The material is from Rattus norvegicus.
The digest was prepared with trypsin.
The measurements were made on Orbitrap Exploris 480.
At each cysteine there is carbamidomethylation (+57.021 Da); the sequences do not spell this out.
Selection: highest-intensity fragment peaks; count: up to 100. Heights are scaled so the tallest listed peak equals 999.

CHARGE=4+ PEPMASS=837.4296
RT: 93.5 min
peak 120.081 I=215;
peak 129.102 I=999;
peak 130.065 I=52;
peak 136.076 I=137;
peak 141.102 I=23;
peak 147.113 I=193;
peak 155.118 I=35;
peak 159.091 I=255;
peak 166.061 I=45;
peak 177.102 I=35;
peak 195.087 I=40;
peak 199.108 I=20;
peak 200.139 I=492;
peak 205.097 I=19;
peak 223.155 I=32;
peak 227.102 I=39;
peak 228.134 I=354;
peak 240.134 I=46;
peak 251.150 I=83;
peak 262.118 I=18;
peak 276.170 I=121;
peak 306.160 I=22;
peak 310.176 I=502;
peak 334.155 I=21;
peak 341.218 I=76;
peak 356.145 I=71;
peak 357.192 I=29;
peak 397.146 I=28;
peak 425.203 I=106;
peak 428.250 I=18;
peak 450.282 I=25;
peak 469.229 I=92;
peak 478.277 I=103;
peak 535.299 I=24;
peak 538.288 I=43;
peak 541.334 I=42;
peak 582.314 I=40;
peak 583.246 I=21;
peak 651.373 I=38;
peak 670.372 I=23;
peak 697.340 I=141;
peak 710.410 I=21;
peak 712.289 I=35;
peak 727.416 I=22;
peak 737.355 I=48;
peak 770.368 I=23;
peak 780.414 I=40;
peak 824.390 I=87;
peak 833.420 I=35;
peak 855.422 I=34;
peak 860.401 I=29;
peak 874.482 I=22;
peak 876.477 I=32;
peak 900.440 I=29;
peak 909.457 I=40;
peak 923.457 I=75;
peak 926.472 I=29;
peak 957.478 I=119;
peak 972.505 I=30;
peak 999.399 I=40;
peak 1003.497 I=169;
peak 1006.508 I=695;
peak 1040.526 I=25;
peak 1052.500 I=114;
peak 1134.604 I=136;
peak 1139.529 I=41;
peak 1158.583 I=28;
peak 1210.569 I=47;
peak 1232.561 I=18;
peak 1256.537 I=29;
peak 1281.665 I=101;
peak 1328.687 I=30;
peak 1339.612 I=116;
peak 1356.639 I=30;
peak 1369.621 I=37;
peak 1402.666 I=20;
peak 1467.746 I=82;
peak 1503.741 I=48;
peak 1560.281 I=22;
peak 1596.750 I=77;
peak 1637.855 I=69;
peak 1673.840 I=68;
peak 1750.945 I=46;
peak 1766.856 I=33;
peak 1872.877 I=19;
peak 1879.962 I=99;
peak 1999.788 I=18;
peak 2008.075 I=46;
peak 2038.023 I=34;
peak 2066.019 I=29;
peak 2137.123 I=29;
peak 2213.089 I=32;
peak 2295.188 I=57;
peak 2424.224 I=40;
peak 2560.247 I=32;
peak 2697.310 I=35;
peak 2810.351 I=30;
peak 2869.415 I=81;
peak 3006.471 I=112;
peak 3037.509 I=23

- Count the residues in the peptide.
  The peptide is 29 residues long.

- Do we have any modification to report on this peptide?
  No.

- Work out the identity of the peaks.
  120.081 is Imm-F; 129.102 is y1-H2O; 136.076 is Imm-Y; 147.113 is y1; 159.091 is Imm-W; 195.087 is HG internal; 199.108 is PE-CO internal; 200.139 is a2; 223.155 is IH-CO internal; 227.102 is PE internal; 228.134 is b2; 251.150 is IH internal; 276.170 is FK internal; 306.160 is WF-CO internal; 310.176 is y2; 334.155 is WF internal; 341.218 is b3; 356.145 is PEE internal; 357.192 is GLW internal; 397.146 is HGSD internal; 425.203 is y3; 428.250 is KEIG internal; 450.282 is a4; 469.229 is PEEL internal; 478.277 is b4; 535.299 is b5; 538.288 is y4; 582.314 is PEELI internal; 651.373 is y5; 697.340 is PEELID internal; 737.355 is b7; 780.414 is y6; 824.390 is b8; 855.422 is b16(2+); 909.457 is y7; 923.457 is b9; 1006.508 is y8; 1040.526 is y27(3+); 1052.500 is b10; 1134.604 is y9; 1139.529 is b11; 1210.569 is b12; 1281.665 is y10; 1339.612 is b13; 1467.746 is y11; 1503.741 is y26(2+); 1560.281 is y27(2+); 1596.750 is b15; 1637.855 is y13; 1673.840 is precursor(2+); 1750.945 is y14; 1766.856 is b17; 2008.075 is y16; 2038.023 is a19; 2066.019 is b19; 2137.123 is y17; 2213.089 is b20; 2295.188 is y19; 2424.224 is y20; 2869.415 is y25; 3006.471 is y26; 3037.509 is b27

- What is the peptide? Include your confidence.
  {"NIIHGSDSVESAEKEIGLWFKPEELIDYK": "99%"}

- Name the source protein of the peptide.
  Nucleoside diphosphate kinase B (Nme2, P19804), residues 115 to 143 (other genes whose proteins hold it: 1).

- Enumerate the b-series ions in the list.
  b2, b3, b4, b5, b7, b8, b9, b10, b11, b12, b13, b15, b16, b17, b19, b20 and b27.

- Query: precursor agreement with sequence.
  The deviation from the calculated m/z of 837.4265 is +3.7 ppm.